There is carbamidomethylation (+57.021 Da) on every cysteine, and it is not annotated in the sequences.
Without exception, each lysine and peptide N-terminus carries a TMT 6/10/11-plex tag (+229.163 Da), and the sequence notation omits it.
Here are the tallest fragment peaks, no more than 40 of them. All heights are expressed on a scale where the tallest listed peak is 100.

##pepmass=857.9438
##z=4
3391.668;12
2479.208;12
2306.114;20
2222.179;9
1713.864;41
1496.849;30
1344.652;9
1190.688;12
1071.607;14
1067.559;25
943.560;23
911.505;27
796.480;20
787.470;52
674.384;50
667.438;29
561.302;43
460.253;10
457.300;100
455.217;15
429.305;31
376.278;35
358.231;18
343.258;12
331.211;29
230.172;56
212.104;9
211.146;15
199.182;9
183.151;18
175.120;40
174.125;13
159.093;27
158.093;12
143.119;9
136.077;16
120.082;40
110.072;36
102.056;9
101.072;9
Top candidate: AGVPLEDM(+15.99)EFWQFHPTGVAGAGVLITEGVR - 0.90
Mods: oxidation on M8
Molecular formula: C153[13C]4H239N38[15N]O45S
Theoretical neutral mass: 3427.7438 Da
Explained intensity: 74%
Bond coverage: 13 of 29
Precursor neutral mass: 3427.746 Da
Explained peaks:
ion	m/z
y1	175.120
y3	331.211
y4	460.253
y5	561.302
y6	674.384
y7	787.470
y9	943.560
y16	1496.849
b2	358.231
b3	457.300
b5	667.438
b6	796.480
b7	911.505
y1-NH3	158.093
a3	429.305
PL-CO internal	183.151
PL internal	211.146
PLED internal	455.217
immonium Q	101.072
immonium E	102.056
immonium H	110.072
immonium F	120.082
immonium W	159.093
cleaved tag	230.172

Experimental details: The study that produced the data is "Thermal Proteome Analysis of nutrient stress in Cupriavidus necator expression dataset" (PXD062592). The origin of the sample is Cupriavidus necator H16. Experimental condition: strain: H16; material: cells. The digest was prepared with trypsin. Mass spectrometer used: Q Exactive. Peaks come from MaxQuant's processed lists, in which most multiply charged fragments are given as 1+.